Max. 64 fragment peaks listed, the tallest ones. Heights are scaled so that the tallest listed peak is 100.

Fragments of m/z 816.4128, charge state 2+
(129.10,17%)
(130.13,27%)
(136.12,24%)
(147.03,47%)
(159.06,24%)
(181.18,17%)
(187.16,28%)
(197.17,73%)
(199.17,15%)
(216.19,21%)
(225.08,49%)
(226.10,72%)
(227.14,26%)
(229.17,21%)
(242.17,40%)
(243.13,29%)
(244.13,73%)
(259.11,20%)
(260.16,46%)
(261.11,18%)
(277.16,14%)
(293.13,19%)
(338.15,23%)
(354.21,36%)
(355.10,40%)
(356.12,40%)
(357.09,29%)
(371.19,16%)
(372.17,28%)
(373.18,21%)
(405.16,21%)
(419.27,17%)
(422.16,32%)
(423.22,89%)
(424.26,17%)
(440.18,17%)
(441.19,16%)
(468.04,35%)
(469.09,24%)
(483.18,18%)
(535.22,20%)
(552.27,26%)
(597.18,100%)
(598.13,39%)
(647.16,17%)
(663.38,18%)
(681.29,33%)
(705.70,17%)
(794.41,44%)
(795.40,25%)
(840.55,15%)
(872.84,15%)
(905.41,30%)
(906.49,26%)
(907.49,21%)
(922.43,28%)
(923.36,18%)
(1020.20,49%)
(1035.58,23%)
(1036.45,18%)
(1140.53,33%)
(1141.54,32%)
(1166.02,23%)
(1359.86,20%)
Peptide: [-17.0265]-QLENELQLEEYLK
Conf.: 99%
Lower-ranked matches: -
Monoisotopic mass: 1630.8090 Da; Precursor mass error: +1.2 ppm; Intensity explained: 50%; Protein match: Dystrobrevin alpha (Dtna, Q9D2N4); Protein positions: 720-732; Taxon: Mus musculus; Measured neutral mass: 1630.811 Da
Fragment ions: {"b5": 597.18, "y3": 423.22, "a2": 197.17, "b2": 225.08, "y1": 147.03, "y2": 260.16, "y6": 794.41, "y2-H2O": 242.17, "b5 M+1": 598.13, "b3": 354.21, "b4": 468.04, "y5": 681.29, "y7-NH3": 905.41, "y7": 922.43, "y1-NH3": 130.13, "y4": 552.27, "y6 M+1": 795.40, "imm(Y)": 136.12, "y8": 1035.58, "y3-H2O": 405.16, "y4-NH3": 535.22, "y7 M+1": 923.36, "y8 M+1": 1036.45, "y5-H2O": 663.38, "y3 M+1": 424.26, "y1-H2O": 129.10, "a4": 440.18}

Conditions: The sample was prepared from Mus musculus. Sample conditions: material: spinal cord lysate; extract: SDS-PAGE gel slice, in-gel trypsin digest. MS instrument: Orbitrap Fusion Lumos. Fragment tolerance: 0.5 m/z.